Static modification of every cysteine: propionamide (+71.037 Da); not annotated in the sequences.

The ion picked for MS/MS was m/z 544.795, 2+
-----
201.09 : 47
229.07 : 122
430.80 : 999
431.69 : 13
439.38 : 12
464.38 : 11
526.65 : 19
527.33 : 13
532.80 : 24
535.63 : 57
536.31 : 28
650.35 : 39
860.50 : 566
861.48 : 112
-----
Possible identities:
1) VEPISVTESK (prob. 90%)
PTMs: none; Intensity explained: 93%; Bonds covered: 3 of 9; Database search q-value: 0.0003; Measured neutral mass: 1087.575 Da
Labelled peaks: 201.09 is a2, 229.07 is b2, 430.80 is y8++, 439.38 is b4, 464.38 is y4, 650.35 is y6, 860.50 is y8, 861.48 is y8 M+1

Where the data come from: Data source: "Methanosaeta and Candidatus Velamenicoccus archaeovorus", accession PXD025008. Digestion enzyme: trypsin. Acquisition details: instrument LTQ Orbitrap Velos, fragmentation CID. MS2 resolution: low (0.5 m/z tolerance).